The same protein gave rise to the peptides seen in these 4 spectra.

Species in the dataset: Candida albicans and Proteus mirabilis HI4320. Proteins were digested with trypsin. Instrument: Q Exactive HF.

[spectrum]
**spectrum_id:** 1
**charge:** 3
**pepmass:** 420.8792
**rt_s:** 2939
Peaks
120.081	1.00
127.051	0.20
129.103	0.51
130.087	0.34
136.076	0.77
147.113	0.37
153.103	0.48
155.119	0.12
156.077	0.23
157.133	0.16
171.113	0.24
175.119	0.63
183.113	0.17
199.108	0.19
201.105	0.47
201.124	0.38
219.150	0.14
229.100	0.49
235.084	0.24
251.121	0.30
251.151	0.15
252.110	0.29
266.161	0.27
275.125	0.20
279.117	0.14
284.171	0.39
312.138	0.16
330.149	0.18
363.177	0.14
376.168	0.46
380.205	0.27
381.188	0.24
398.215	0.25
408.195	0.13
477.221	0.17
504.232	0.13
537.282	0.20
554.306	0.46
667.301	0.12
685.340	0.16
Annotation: 147.113: y1, 284.171: y2, 398.215: y3, 554.306: y5, 685.340: y6, 199.108: b2, 330.149: b3, 477.221: b4, 129.103: y1-H2O, 130.087: y1-NH3, 266.161: y2-H2O, 380.205: y3-H2O, 381.188: y3-NH3, 537.282: y5-NH3, 312.138: b3-H2O, 171.113: a2, 376.168: int PMF, 120.081: imm(F)
Peptide candidates: {"TPMFVMGVNHK": "confident, 99%"}

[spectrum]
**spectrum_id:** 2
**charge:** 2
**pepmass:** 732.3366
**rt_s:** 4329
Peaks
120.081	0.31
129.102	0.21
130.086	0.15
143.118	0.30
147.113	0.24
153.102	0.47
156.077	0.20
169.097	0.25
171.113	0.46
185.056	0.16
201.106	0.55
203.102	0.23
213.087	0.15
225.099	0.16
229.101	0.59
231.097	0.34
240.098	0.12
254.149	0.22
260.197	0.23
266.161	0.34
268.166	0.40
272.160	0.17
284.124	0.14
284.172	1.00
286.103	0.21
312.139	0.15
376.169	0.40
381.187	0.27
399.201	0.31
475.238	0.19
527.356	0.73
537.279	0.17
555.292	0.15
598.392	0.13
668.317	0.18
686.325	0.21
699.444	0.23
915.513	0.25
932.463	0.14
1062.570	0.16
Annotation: 147.113: y1, 284.172: y2, 399.201: y3, 555.292: y5, 686.325: y6, 932.463: y8, 129.102: y1-H2O, 130.086: y1-NH3, 266.161: y2-H2O, 381.187: y3-H2O, 185.056: b2-H2O, 286.103: b3-H2O, 376.169: int PMF, 475.238: int PMFV, 120.081: imm(F)
Peptide candidates: {"DSTPMFVMGVN(deam)HK": "confident, 99%"}

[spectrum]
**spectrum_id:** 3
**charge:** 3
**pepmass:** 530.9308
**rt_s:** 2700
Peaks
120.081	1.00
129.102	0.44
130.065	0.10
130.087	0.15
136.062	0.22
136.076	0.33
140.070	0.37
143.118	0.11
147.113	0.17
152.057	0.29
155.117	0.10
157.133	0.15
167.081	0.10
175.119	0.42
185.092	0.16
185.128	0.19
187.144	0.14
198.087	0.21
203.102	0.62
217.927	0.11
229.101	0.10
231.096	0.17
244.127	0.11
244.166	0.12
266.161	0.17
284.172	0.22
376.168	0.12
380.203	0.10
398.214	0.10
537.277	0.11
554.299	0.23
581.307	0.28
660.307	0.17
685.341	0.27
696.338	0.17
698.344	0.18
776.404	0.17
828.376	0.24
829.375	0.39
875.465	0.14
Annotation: 147.113: y1, 284.172: y2, 398.214: y3, 554.299: y5, 685.341: y6, 244.127: b2, 660.307: b6, 129.102: y1-H2O, 130.087: y1-NH3, 266.161: y2-H2O, 380.203: y3-H2O, 537.277: y5-NH3, 376.168: int PMF, 120.081: imm(F)
Peptide candidates: {"KDSTPMFVMGVNHK": "confident, 99%"}

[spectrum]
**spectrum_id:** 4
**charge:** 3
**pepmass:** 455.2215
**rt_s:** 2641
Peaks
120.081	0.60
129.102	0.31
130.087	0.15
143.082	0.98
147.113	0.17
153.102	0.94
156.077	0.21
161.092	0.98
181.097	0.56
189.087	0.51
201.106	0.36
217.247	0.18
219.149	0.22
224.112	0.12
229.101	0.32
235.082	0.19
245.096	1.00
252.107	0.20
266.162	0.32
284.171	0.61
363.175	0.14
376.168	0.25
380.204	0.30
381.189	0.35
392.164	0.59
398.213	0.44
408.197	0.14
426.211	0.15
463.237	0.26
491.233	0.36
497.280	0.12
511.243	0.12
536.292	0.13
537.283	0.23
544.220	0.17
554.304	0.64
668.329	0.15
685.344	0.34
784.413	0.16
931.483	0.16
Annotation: 147.113: y1, 284.171: y2, 398.213: y3, 497.280: y4, 554.304: y5, 685.344: y6, 784.413: y7, 931.483: y8, 426.211: y11+++, 189.087: b2, 129.102: y1-H2O, 130.087: y1-NH3, 266.162: y2-H2O, 380.204: y3-H2O, 381.189: y3-NH3, 537.283: y5-NH3, 161.092: a2, 392.164: int PM(ox)F, 408.197: int GVNH, 491.233: int PM(ox)FV, 120.081: imm(F)
Peptide candidates: {"STPM(ox)FVMGVNHK": "confident, 98%"}

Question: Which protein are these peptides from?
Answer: Glyceraldehyde-3-phosphate dehydrogenase (gapA, B4EXT7, Proteus mirabilis).

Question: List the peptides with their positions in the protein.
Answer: KDSTPMFVMGVNHK (124-137), DSTPMFVMGVNHK (125-137), STPMFVMGVNHK (126-137), TPMFVMGVNHK (127-137).

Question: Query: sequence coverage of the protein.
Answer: The sequence coverage is 14 of 331 residues, equal to 4%.